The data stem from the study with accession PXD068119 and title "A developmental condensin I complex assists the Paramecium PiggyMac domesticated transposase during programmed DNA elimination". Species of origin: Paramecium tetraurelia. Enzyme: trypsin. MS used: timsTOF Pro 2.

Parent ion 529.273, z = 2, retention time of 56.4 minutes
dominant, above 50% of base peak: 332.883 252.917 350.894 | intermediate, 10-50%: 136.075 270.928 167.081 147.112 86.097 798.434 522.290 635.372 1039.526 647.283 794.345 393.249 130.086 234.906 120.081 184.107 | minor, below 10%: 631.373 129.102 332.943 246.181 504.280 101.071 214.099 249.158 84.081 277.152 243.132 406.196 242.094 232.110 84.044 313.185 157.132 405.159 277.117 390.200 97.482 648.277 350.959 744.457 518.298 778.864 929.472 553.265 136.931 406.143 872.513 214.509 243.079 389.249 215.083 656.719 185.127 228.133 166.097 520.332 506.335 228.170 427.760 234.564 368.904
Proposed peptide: QMYLEFVK, 0.99
Molecular formula: C50H76N10O13S
Monoisotopic mass: 1056.5314 Da
Matched intensity: 42%
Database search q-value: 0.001
From protein: PiggyBac transposable element-derived protein domain-containing protein (GSPATT00012475001, A0D1N4)
Measured neutral mass: 1056.531 Da
Fragment annotation:
m/z 84.044: imm(E-H2O)
m/z 84.081: imm(K-NH3)
m/z 86.097: imm(L/I)
m/z 101.071: a1
m/z 120.081: imm(F)
m/z 129.102: y1-H2O
m/z 130.086: y1-NH3
m/z 136.075: imm(Y)
m/z 147.112: y1
m/z 228.170: y2-H2O
m/z 232.110: a2
m/z 242.094: b2-H2O
m/z 243.079: b2-NH3
m/z 246.181: y2
m/z 390.200: int(LEF)
m/z 393.249: y3
m/z 405.159: b3-H2O
m/z 406.143: b3-NH3
m/z 406.196: int(YLE)
m/z 504.280: y4-H2O
m/z 522.290: y4
m/z 553.265: int(YLEF)
m/z 635.372: y5
m/z 647.283: b5-H2O
m/z 794.345: b6-H2O
m/z 798.434: y6
m/z 929.472: y7